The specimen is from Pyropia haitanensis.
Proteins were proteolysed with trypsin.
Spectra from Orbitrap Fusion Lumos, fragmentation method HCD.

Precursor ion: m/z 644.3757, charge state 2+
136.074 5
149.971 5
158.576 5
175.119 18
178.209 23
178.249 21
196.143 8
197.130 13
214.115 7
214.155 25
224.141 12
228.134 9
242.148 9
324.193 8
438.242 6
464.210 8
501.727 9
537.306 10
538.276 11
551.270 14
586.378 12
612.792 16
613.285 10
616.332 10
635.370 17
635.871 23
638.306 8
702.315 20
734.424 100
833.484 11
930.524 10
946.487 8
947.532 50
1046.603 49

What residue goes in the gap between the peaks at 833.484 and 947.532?
Gap: 114.048 | Match: asparagine (N) | Residue mass: 114.043

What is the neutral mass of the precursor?
1286.737 Da; that is (m/z − 1.00728) times 2.

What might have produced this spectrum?
QLVNVPSYLVR, 99%

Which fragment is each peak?
136.074 Imm-Y, 175.119 y1, 197.130 internal VP, 214.155 a2, 224.141 b2-H2O, 242.148 b2, 324.193 b3-NH3, 438.242 b4-NH3, 537.306 b5-NH3, 635.370 p-H2O²⁺, 635.871 p-NH3²⁺, 734.424 y6, 833.484 y7, 947.532 y8, 1046.603 y9

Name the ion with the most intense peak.
m/z 734.424 represents y6, namely the last 6 residues (PSYLVR), charge 1+.